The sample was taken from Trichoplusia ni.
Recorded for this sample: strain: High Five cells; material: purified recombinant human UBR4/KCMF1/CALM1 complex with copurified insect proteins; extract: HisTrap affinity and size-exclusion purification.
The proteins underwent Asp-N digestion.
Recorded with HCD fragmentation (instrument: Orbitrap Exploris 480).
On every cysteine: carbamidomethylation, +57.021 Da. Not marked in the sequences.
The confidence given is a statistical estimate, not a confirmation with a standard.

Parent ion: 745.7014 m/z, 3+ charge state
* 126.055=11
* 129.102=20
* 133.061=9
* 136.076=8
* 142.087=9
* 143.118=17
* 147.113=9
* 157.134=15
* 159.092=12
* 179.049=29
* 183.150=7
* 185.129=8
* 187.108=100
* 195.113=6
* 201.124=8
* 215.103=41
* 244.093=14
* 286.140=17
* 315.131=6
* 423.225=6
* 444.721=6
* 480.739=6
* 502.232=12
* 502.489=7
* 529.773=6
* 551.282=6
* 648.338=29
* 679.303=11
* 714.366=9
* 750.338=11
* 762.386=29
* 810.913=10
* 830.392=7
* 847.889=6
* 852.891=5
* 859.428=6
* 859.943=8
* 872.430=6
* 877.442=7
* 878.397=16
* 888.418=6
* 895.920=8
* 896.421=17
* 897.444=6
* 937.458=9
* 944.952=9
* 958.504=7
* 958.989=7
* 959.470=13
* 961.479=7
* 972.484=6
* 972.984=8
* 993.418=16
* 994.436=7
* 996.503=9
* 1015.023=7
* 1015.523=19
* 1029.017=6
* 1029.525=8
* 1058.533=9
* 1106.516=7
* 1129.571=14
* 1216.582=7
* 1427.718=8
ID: DQAQFARAAVAIDQACRALC
Match confidence: 90%
Not ruled out: none close
Modified residues: only the fixed ones; Molecular formula: C92H151N31O30S2; Calculated monoisotopic mass: 2234.0685 Da; Cleavages seen: 12 of 19; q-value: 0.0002; Species: Trichoplusia ni; Precursor neutral mass: 2234.082 Da
Ion assignments:
179.049 → y1
244.093 → b2
315.131 → b3
444.721 → b8(2+)
529.773 → b10(2+)
679.303 → y5
750.338 → y6
878.397 → y7
959.470 → b9
972.484 → b18(2+)
972.984 → b18(2+) iso1
993.418 → y8
996.503 → y18(2+)
1029.017 → b19(2+)
1029.525 → b19(2+) iso1
1058.533 → b10
1106.516 → y9
1129.571 → b11